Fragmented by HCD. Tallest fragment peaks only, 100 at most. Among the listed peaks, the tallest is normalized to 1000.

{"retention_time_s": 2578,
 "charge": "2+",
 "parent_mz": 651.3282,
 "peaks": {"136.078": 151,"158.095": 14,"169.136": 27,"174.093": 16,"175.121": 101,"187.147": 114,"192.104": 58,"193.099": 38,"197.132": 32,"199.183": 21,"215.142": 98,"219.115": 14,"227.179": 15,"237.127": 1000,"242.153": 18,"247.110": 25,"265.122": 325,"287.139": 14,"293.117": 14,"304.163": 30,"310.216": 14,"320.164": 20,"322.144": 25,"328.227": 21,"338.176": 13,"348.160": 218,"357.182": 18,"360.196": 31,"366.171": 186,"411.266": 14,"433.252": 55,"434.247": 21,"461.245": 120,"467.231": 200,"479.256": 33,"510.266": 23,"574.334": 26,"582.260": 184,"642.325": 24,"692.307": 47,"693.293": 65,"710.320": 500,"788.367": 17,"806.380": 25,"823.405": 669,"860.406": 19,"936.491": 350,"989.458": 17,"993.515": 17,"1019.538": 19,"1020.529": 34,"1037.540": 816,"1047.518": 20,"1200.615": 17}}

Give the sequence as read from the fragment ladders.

For precursor m/z 651.3282 and charge 2+: neutral mass 1300.642 Da.

Beginning at water plus a proton (19.018), read the y ions from the C-terminus:
y1 175.121: +156.103 = R
y2 304.163: +129.042 = E
y3 467.231: +163.068 = Y
y4 582.260: +115.029 = D
y5 710.320: +128.060 = Q
y6 823.405: +113.085 = L/I
y7 936.491: +113.086 = L/I
y8 1037.540: +101.049 = T
y9 1200.615: +163.075 = Y
The last y ion falls 101.03 short of MH+, which corresponds to T

b series, read from the N-terminus, beginning at a proton (1.007):
b2 265.122: +264.115 = a gap that fits T + Y (order open)
b3 366.171: +101.049 = T
b4 479.256: +113.085 = L/I

For the matched peptide, TYTLLQDYER, the calculated mass is 1300.630 Da. Telling L from I takes more than these masses.

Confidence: confident
Fragment matches:
mz,ion
175.12,y1
304.16,y2
467.23,y3
582.26,y4
710.32,y5
823.41,y6
936.49,y7
1037.54,y8
1200.62,y9
265.12,b2
366.17,b3
479.26,b4
158.10,y1-17
287.14,y2-17
692.31,y5-18
693.29,y5-17
806.38,y6-17
1019.54,y8-18
510.27,y8-18^2
247.11,b2-18
348.16,b3-18
461.25,b4-18
574.33,b5-18
237.13,a2
338.18,a3
642.33,precursor-18^2
187.15,internal-TL-28
197.13,internal-TL-18
199.18,internal-LL-28
215.14,internal-TL
227.18,internal-LL
242.15,internal-LQ
293.12,internal-YE
310.22,internal-TLL-18
328.23,internal-TLL
357.18,internal-LQD
136.08,imm. Y